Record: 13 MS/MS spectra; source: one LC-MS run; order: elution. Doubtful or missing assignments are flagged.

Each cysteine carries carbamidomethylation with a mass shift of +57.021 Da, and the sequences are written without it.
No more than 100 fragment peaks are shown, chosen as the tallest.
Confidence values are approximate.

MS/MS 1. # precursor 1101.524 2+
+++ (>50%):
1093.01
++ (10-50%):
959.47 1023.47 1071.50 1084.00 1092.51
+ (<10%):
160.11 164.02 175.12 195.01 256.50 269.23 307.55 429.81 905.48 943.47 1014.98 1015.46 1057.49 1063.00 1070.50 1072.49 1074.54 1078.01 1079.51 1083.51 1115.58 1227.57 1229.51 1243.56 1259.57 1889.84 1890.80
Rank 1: RRPYGSPEGQDTMTHNSLR
Certainty: good
Other contenders: -
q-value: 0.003; Protein's organism: Homo sapiens
Peak assignments: 175.12 (y1), 943.47 (b8), 959.47 (y8), 1014.98 (y18-17^2+), 1023.47 (y18^2+), 1057.49 (y9-17), 1092.51 (p-18^2+), 1093.01 (p-17^2+), 1243.56 (b11), 1259.57 (y11), 1889.84 (y17)

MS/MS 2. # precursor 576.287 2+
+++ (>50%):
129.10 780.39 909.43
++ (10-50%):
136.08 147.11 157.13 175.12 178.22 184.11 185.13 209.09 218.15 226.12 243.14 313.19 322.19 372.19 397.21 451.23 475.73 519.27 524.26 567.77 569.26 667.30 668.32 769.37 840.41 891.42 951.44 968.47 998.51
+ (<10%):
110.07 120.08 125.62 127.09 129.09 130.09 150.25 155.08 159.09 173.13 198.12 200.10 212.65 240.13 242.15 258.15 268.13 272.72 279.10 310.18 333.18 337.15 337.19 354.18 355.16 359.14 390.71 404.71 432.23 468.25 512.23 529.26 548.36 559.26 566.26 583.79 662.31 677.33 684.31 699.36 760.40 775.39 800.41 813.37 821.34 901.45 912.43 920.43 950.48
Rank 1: NKELTDEFR
Certainty: firm
Other contenders: -
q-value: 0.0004; Protein's organism: Homo sapiens
Peak assignments: 120.08 (imm. F), 175.12 (y1), 226.12 (b2-17), 243.14 (b2), 322.19 (y2), 354.18 (b3-18), 355.16 (b3-17), 372.19 (b3), 451.23 (y3), 519.27 (y8^2+), 566.26 (y4), 567.77 (p-17^2+), 667.30 (y5), 684.31 (b6-17), 780.39 (y6), 813.37 (b7-17), 891.42 (y7-18), 909.43 (y7)
Probably co-isolated: GPPTTAVPCPR, 2+, precursor 576.79. Ions: 155.08 (b2), 529.26 (y4), 800.41 (y7), 901.45 (y8), 998.51 (y9)

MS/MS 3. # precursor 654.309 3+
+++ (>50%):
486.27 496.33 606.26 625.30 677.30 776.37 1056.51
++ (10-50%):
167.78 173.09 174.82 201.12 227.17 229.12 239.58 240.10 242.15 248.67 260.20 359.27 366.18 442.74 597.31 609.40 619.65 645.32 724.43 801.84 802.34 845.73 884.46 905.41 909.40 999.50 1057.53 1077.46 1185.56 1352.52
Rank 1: [Gln->pyro-Glu]-QQTQHAVEGDCDIHVLK
Certainty: firm
Other contenders: -
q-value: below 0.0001; Protein's organism: Bos taurus
Peak assignments: 201.12 (int VE-28), 229.12 (int VE), 240.10 (b2), 248.67 (y4^2+), 260.20 (y2), 359.27 (y3), 366.18 (int DIH), 442.74 (y7^2+), 496.33 (y4), 606.26 (b5), 609.40 (y5), 677.30 (b6), 724.43 (y6), 776.37 (b7), 801.84 (b14^2+), 802.34 (b14^2+ isotope), 884.46 (y7), 905.41 (b8), 999.50 (y8), 1056.51 (y9), 1077.46 (b10), 1185.56 (y10), 1352.52 (b12)

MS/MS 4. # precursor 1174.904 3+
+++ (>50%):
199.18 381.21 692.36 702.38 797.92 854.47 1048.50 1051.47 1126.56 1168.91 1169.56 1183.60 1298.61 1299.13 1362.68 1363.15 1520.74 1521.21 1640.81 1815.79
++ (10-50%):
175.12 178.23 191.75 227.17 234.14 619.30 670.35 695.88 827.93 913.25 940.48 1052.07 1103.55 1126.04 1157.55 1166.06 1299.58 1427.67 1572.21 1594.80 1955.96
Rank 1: LLEQWEKDDDIEEGDLPEHKRPSAPVDFSK
Certainty: good
Other contenders: -
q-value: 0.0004; Protein's organism: Homo sapiens
Peak assignments: 199.18 (a2), 227.17 (b2), 234.14 (y2), 381.21 (y3), 670.35 (b5), 692.36 (y6), 797.92 (y14^2+), 854.47 (y15^2+), 940.48 (y17^2+), 1157.55 (b9), 1168.91 (p-18^3+), 1183.60 (y21^2+), 1298.61 (y23^2+), 1362.68 (y24^2+), 1815.79 (b15)

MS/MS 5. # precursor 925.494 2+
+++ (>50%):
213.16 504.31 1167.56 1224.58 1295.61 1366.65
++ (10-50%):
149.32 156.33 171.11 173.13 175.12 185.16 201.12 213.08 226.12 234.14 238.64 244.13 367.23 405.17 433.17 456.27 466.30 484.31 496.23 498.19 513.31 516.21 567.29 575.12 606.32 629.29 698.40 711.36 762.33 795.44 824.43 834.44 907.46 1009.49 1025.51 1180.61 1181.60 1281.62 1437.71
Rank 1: VLVTAAAGGTGQFAMQLSK
Certainty: good
Other contenders: -
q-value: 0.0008; Protein's organism: Homo sapiens
Peak assignments: 185.16 (a2), 213.16 (b2), 226.12 (int TAA-18), 234.14 (y2), 244.13 (int TAA), 466.30 (b5-18), 484.31 (b5), 606.32 (y5), 824.43 (y7), 1009.49 (y9), 1167.56 (y11), 1224.58 (y12), 1295.61 (y13), 1366.65 (y14), 1437.71 (y15)

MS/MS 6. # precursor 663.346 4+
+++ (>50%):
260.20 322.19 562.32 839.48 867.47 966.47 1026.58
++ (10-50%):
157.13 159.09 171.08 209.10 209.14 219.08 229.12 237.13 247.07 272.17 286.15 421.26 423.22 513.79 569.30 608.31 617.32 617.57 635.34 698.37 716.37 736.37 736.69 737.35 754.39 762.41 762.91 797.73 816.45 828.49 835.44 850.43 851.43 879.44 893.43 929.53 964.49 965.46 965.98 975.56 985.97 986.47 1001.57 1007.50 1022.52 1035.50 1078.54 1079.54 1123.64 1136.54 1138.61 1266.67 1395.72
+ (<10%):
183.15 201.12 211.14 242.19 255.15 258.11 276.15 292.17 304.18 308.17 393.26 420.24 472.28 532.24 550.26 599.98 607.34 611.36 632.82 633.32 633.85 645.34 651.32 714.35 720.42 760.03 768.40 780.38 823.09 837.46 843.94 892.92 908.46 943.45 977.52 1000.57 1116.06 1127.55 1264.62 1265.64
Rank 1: LAHVWLDEYKEQYFSLRPDLK
Certainty: firm
Other contenders: -
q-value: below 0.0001; Protein's organism: Homo sapiens
Peak assignments: 157.13 (a2), 159.09 (imm. W), 242.19 (y2-18), 260.20 (y2), 308.17 (int AHV), 322.19 (b3), 393.26 (a4), 421.26 (b4), 472.28 (y4), 607.34 (b5), 633.85 (y10^2+), 698.37 (y11^2+), 720.42 (b6), 762.41 (y12^2+), 762.91 (y12^2+ isotope), 797.73 (b19^3+), 828.49 (y7), 835.44 (b7), 843.94 (y13^2+), 908.46 (y14^2+), 964.49 (b8), 965.98 (y15^2+), 975.56 (y8), 1022.52 (y16^2+), 1127.55 (b9), 1266.67 (y10), 1395.72 (y11)
Probably co-isolated: VEGRPGASLPPLDLQALEK, 3+, precursor 664.04. Ions: 229.12 (b2), 276.15 (y2), 754.39 (b8), 816.45 (y7), 867.47 (b9), 929.53 (y8), 1026.58 (y9), 1123.64 (y10)

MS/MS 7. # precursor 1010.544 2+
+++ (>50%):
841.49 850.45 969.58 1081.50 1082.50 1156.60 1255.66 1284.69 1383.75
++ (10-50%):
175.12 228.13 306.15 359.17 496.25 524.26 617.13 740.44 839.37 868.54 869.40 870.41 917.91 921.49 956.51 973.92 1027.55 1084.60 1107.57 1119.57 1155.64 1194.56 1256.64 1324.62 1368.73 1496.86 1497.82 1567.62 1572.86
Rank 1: AFTGFIVEADTPGIQIGRK
Certainty: good
Other contenders: -
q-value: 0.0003; Protein's organism: Homo sapiens
Peak assignments: 306.15 (int FTG), 359.17 (b4-18), 524.26 (b5), 868.54 (y8), 969.58 (y9), 1084.60 (y10), 1155.64 (y11), 1284.69 (y12), 1383.75 (y13), 1496.86 (y14)

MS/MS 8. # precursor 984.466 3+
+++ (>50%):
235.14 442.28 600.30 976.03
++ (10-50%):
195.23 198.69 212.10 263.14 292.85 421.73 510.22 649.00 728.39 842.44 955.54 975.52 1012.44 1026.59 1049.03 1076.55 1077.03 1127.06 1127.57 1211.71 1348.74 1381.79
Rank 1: YVECFTGPNIMAMHTMLINKPPDSGK
Certainty: tentative
Other contenders: -
Peak assignments: 212.10 (int PN), 235.14 (a2), 263.14 (b2), 600.30 (y6), 728.39 (y7), 842.44 (y8), 1076.55 (y20^2+), 1127.06 (y21^2+)

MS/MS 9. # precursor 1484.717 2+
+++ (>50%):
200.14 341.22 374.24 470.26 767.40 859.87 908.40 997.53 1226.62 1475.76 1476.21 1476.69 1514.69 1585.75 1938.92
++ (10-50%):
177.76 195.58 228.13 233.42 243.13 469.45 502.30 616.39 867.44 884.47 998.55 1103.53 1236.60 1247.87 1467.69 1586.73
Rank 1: NLLEVSEVEQELACQNDHSSALQNIK
Certainty: good
Other contenders: -
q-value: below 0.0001; Protein's organism: Homo sapiens
Peak assignments: 200.14 (a2), 228.13 (b2), 243.13 (int LE), 341.22 (b3), 374.24 (y3), 470.26 (b4), 502.30 (y4), 767.40 (b7-18), 867.44 (b8-17), 884.47 (b8), 997.53 (y9), 1226.62 (y11), 1476.21 (p-17^2+), 1514.69 (y13), 1585.75 (y14), 1938.92 (y17-17)

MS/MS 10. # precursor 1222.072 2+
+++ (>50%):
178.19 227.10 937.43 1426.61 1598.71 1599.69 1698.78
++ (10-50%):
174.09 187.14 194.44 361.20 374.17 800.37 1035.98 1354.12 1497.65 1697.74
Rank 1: TLGTPEFVTATECVHYFEWR
Certainty: good
Other contenders: -
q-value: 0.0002; Protein's organism: Homo sapiens
Peak assignments: 187.14 (a2), 227.10 (int PE), 361.20 (y2), 374.17 (int PEF), 800.37 (y5), 937.43 (y6), 1035.98 (y16^2+), 1426.61 (y10), 1497.65 (y11), 1598.71 (y12), 1697.74 (y13)

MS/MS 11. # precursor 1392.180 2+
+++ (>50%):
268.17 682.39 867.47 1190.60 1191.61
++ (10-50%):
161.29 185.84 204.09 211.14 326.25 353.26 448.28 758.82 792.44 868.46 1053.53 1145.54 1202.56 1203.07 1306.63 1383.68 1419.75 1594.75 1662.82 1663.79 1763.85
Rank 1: GPLINSEFYTGWLDHWGQPHSTIK
Certainty: tentative
Other contenders: -
Peak assignments: 211.14 (int PL), 268.17 (b3), 448.28 (y4), 682.39 (y6), 792.44 (y7-18), 867.47 (y8), 1190.60 (y10), 1191.61 (y10 isotope), 1306.63 (y22-17^2+)

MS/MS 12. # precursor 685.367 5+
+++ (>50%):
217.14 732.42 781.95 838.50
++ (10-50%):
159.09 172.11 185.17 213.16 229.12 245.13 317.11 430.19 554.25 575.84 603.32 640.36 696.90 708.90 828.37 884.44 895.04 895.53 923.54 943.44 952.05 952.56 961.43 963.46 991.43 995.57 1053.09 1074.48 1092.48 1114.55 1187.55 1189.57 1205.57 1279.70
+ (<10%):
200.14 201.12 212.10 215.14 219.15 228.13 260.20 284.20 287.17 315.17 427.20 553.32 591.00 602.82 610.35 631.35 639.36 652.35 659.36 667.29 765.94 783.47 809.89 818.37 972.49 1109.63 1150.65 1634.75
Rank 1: MLEGPHYYTILDSGGIIVAIEHSSRPINVIK
Certainty: firm
Other contenders: -
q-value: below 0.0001; Protein's organism: Homo sapiens
Peak assignments: 185.17 (int IV-28), 200.14 (int IN-28), 201.12 (int LD-28), 213.16 (int IV), 215.14 (int TI), 217.14 (a2), 228.13 (int IN), 229.12 (int LD), 245.13 (b2), 260.20 (y2), 284.20 (int GII), 315.17 (int SGGI), 317.11 (int DSGG), 575.84 (y10^2+), 631.35 (y11-18^2+), 640.36 (y11^2+), 696.90 (y12^2+), 732.42 (y13^2+), 781.95 (y14^2+), 828.37 (b7), 838.50 (y15^2+), 895.04 (y16^2+), 923.54 (y17^2+), 952.05 (y18^2+), 952.56 (y18^2+ isotope), 991.43 (b8), 995.57 (y19^2+), 1053.09 (y20^2+), 1092.48 (b9), 1109.63 (y21^2+), 1150.65 (y10), 1187.55 (b10-18), 1205.57 (b10), 1279.70 (y11), 1634.75 (b15)

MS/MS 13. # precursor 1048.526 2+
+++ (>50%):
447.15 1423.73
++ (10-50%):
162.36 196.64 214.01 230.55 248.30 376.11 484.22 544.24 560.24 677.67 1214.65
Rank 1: DMEALLPLMNMVIYSIDK
Certainty: tentative
Other contenders: -
Peak assignments: 376.11 (b3), 447.15 (b4), 560.24 (b5), 1423.73 (y12)

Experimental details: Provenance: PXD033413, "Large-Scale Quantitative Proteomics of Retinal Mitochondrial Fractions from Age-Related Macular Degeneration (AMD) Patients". The material is from Homo sapiens. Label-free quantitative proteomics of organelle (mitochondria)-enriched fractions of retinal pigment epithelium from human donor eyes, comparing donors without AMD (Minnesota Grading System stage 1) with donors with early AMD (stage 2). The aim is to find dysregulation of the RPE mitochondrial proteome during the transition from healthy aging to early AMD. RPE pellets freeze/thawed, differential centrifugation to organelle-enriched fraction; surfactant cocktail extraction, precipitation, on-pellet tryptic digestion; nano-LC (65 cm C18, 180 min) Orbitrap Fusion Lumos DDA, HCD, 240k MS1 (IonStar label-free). Recorded for this sample: material: retinal pigment epithelium, organelle-enriched fraction; clinical group: early AMD (Minnesota Grading System stage 2). Digestion of the proteins employed trypsin. The peptides were measured on Orbitrap Fusion Lumos.